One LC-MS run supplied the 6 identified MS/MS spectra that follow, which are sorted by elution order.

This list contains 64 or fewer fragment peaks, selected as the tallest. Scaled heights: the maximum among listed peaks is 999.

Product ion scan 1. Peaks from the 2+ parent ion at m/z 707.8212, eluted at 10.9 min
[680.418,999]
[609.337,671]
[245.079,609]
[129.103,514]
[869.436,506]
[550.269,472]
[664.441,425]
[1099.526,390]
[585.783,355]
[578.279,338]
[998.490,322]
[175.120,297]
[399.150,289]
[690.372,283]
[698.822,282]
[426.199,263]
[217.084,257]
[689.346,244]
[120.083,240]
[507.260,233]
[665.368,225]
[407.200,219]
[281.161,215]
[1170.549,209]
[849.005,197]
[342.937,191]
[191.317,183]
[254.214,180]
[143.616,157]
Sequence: DEATEYKNMSAR
Conf.: 99%
Intensity explained: 47%
Taxon: Acididesulfobacillus acetoxydans
Observed mass: 1413.628 Da
Peak annotations:
* 175.120 = y1
* 217.084 = a2
* 245.079 = b2
* 399.150 = b4-H2O
* 550.269 = y9^2
* 578.279 = y5
* 585.783 = y10^2
* 689.346 = y6-NH3
* 698.822 = precursor-H2O^2
* 869.436 = y7
* 998.490 = y8
* 1099.526 = y9
* 1170.549 = y10

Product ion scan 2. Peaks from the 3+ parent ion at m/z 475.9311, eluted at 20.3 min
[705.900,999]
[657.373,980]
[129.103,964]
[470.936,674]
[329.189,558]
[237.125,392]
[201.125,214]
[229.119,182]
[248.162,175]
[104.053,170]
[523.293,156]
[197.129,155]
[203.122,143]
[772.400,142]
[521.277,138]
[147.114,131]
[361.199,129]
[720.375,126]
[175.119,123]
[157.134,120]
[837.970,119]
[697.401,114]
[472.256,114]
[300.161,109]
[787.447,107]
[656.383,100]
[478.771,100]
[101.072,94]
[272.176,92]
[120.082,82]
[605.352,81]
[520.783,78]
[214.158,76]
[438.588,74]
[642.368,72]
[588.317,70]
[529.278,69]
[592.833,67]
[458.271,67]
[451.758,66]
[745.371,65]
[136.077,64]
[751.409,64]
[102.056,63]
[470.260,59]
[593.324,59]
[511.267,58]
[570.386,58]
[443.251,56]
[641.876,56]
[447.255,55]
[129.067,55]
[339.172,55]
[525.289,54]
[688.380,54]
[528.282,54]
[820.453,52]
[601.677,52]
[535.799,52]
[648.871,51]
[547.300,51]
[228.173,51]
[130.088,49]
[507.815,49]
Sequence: QIDLAIDPGRAEK
Conf.: 90%
Intensity explained: 37%
Taxon: Acididesulfobacillus acetoxydans
Observed mass: 1424.771 Da
Peak annotations:
* 101.072 = a1
* 102.056 = immonium E
* 129.103 = y1-H2O
* 130.088 = y1-NH3
* 147.114 = y1
* 214.158 = a2
* 329.189 = y6^2
* 339.172 = b3-H2O
* 443.251 = y8^2
* 470.260 = b4
* 478.771 = y9^2
* 511.267 = int PGRAE
* 523.293 = b5-H2O
* 657.373 = y6
* 751.409 = b7-H2O
* 772.400 = y7

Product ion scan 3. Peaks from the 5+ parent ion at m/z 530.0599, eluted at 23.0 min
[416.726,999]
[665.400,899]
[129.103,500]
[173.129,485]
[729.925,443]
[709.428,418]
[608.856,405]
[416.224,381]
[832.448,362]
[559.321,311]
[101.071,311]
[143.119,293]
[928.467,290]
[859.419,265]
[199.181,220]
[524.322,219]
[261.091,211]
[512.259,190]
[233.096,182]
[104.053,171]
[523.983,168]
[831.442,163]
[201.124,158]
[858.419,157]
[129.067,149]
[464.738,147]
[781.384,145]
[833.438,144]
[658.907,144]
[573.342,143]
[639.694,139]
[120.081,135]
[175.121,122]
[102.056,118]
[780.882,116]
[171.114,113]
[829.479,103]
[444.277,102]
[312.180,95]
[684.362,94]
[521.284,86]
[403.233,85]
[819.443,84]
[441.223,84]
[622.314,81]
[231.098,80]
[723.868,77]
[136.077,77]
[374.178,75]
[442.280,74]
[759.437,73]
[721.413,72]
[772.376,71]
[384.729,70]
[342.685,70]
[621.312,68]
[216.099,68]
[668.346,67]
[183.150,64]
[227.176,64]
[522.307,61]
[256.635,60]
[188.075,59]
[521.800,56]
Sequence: GASLGTHFSEVNENFKPYGVAEHR
Conf.: 90%
Intensity explained: 21%
Taxon: Acididesulfobacillus acetoxydans
Observed mass: 2645.263 Da
Peak annotations:
* 101.071 = a2
* 102.056 = immonium E
* 120.081 = immonium F
* 129.067 = b2
* 136.077 = immonium Y
* 175.121 = y1
* 216.099 = b3
* 256.635 = y4^2
* 312.180 = y2
* 441.223 = y3
* 464.738 = y8^2
* 512.259 = y4
* 668.346 = y6
* 723.868 = y12^2
* 772.376 = y13-NH3^2
* 780.882 = y13^2
* 781.384 = y13^2 M+1
* 858.419 = b9
* 928.467 = y8

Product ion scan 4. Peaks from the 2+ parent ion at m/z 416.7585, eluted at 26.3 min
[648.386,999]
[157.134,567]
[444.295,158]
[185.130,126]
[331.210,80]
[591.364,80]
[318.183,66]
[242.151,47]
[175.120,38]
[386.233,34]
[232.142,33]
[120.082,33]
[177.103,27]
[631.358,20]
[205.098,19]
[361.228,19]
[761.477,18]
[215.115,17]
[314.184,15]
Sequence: AIGFLVGR
Conf.: 99%
Intensity explained: 98%
Taxon: Acididesulfobacillus acetoxydans
Observed mass: 831.502 Da
Peak annotations:
* 120.082 = immonium F
* 157.134 = a2
* 175.120 = y1
* 177.103 = int GF-CO
* 185.130 = b2
* 205.098 = int GF
* 215.115 = y2-NH3
* 232.142 = y2
* 242.151 = b3
* 314.184 = y3-NH3
* 318.183 = int IGF
* 331.210 = y3
* 444.295 = y4
* 591.364 = y5
* 631.358 = y6-NH3
* 648.386 = y6
* 761.477 = y7

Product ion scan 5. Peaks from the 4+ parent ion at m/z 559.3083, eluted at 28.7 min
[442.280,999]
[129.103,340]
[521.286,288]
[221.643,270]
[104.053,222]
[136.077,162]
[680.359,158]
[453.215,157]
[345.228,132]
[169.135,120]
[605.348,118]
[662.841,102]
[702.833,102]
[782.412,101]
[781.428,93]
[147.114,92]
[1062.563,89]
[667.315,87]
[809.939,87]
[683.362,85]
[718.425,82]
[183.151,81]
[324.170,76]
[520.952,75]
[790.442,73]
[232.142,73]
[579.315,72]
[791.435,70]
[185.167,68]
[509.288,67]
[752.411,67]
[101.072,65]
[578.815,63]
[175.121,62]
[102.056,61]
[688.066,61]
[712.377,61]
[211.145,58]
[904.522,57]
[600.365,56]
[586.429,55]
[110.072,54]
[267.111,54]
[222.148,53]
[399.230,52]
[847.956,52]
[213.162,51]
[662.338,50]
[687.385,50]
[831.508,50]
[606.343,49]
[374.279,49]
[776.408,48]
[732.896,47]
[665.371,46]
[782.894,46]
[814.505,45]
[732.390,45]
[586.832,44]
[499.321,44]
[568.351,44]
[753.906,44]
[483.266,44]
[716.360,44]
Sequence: SVHEPLQTGLKSIDGMVPIGR
Conf.: 90%
Intensity explained: 38%
Taxon: Acididesulfobacillus acetoxydans
Observed mass: 2233.204 Da
Peak annotations:
* 101.072 = immonium Q
* 102.056 = immonium E
* 104.053 = immonium M
* 110.072 = immonium H
* 175.121 = y1
* 221.643 = y4^2
* 232.142 = y2
* 324.170 = b3
* 345.228 = y3
* 442.280 = y4
* 453.215 = b4
* 586.832 = y11^2
* 687.385 = b13-NH3^2
* 712.377 = y7-NH3
* 1062.563 = b10

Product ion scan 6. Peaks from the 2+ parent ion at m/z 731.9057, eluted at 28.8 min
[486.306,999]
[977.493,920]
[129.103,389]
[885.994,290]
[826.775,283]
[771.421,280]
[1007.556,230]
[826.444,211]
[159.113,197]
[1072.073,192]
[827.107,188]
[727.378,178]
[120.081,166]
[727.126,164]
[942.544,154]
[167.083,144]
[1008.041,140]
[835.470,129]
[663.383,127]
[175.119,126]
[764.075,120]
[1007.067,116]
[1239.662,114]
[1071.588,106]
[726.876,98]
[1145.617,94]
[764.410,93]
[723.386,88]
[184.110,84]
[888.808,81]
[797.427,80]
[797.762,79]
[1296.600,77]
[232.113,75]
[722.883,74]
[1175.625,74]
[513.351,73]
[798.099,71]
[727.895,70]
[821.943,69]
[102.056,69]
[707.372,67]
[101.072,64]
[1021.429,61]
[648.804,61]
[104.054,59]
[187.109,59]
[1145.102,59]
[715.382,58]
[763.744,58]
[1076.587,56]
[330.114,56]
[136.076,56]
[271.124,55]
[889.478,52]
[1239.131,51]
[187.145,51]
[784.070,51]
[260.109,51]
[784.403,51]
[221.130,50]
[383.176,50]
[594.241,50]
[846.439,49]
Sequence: MRVSQLFDPTLR
Conf.: 90%
Intensity explained: 32%
Taxon: Acididesulfobacillus acetoxydans
Observed mass: 1461.797 Da
Peak annotations:
* 101.072 = immonium Q
* 104.054 = immonium M
* 120.081 = immonium F
* 175.119 = y1
* 271.124 = b2-NH3
* 486.306 = y4
* 715.382 = b6
* 722.883 = precursor-H2O^2
* 723.386 = precursor-NH3^2
* 977.493 = b8
* 1076.587 = y9
* 1175.625 = y10

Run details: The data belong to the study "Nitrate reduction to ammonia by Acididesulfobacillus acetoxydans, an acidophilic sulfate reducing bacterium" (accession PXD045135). The sample was obtained from Acididesulfobacillus acetoxydans. Sample conditions: strain: DSM 29876; material: cells; medium: anoxic basal medium with glycerol and yeast extract; time: mid-exponential phase; treatment: sulfate as electron acceptor (20 mM sulfate). Digestion: trypsin. Instrument = Orbitrap Exploris 480; fragmentation = HCD.